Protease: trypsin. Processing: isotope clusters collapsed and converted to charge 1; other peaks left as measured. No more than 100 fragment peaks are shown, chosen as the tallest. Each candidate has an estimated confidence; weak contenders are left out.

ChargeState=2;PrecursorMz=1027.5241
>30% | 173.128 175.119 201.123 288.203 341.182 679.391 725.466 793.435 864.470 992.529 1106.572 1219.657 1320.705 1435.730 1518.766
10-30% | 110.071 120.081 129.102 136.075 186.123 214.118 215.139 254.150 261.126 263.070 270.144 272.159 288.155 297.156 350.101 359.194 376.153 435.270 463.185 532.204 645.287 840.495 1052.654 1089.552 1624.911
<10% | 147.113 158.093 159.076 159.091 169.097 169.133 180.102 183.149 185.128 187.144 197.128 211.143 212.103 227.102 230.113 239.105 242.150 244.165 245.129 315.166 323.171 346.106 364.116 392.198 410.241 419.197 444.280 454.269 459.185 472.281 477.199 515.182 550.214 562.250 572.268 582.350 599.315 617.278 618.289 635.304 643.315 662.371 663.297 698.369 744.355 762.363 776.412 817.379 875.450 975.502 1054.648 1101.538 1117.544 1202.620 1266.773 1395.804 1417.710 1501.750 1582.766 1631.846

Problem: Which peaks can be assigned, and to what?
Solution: 175.119 is y1, 288.203 is y2, 435.270 is y3, 679.391 is y5, 793.435 is y6, 864.470 is y7, 992.529 is y8, 1106.572 is y9, 1219.657 is y10, 1320.705 is y11, 1435.730 is y12, 1582.766 is y13, 201.123 is b2, 288.155 is b3, 359.194 is b4, 158.093 is y1-NH3, 662.371 is y5-NH3, 776.412 is y6-NH3, 975.502 is y8-NH3, 1089.552 is y9-NH3, 1202.620 is y10-NH3, 1417.710 is y12-H2O, 1518.766 is y13-CH4SO, 1631.846 is y14-CH4SO, 270.144 is b3-H2O, 341.182 is b4-H2O, 454.269 is b5-H2O, 817.379 is b8-H2O, 173.128 is a2, 159.076 is int SA, 185.128 is int AL, 187.144 is int TL-CO, 197.128 is int TL-H2O, 212.103 is int NP, 215.139 is int TL, 245.129 is int PF, 254.150 is int LSA-H2O, 261.126 is int LM(+15.99), 263.070 is int M(+15.99)D, 272.159 is int LSA, 346.106 is int M(+15.99)DT-H2O, 364.116 is int M(+15.99)DT, 376.153 is int LM(+15.99)D, 392.198 is int PFF, 419.197 is int SALM(+15.99), 477.199 is int LM(+15.99)DT, 120.081 is imm(F)

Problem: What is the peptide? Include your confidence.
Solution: SLSALM(+15.99)DTLNQANPFFIR
Conf.: 99%

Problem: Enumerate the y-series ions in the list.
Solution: y1, y2, y3, y5, y6, y7, y8, y9, y10, y11, y12 and y13.

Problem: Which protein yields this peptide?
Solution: Unconventional myosin-IXa isoform X1 (LOC118274396, A0A9R0DC63, Spodoptera frugiperda), residues 838 to 855; the same sequence is also encoded elsewhere (other genes: 2).